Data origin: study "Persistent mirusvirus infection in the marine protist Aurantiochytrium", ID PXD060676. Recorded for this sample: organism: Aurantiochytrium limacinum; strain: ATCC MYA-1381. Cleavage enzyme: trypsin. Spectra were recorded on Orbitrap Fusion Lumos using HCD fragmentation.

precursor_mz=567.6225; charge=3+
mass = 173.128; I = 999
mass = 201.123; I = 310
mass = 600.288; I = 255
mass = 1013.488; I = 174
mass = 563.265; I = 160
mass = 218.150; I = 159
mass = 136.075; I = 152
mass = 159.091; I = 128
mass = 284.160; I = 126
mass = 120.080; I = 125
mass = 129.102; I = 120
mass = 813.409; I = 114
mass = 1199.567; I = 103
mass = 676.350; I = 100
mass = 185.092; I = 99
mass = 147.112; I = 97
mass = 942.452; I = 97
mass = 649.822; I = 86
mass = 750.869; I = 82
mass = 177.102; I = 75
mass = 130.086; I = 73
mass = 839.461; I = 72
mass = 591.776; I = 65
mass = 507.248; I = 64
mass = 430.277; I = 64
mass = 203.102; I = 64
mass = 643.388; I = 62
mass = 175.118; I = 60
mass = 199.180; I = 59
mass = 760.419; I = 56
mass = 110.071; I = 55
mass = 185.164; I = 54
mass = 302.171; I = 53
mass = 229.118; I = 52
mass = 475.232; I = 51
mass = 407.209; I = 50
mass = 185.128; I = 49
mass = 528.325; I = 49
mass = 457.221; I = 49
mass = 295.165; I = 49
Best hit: SLTTVWAEHLSEEAK
Confidence: 99%
Competing matches: none
PTMs: none
Chemical formula: C75H117N19O26
Error: +2.3 ppm
Explained intensity: 77%
Bond coverage: 11 of 14
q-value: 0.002
Observed mass: 1699.846 Da
Order taken from the database: S1-L2, S11-E13
What each peak is: imm. H at 110.071 | y(1)-H2O at 129.102 | y(1)-NH3 at 130.086 | y(1) at 147.112 | imm. W at 159.091 | a(2) at 173.128 | TT-H2O internal at 185.092 | b(2) at 201.123 | TT internal at 203.102 | y(2) at 218.150 | b(3)-H2O at 284.160 | b(3) at 302.171 | y(7)^2+ at 407.209 | y(9)^2+ at 507.248 | y(5) at 563.265 | y(10)-NH3^2+ at 591.776 | y(10)^2+ at 600.288 | y(11)^2+ at 649.822 | y(6) at 676.350 | y(13)^2+ at 750.869 | y(7) at 813.409 | y(8) at 942.452 | y(9) at 1013.488 | y(10) at 1199.567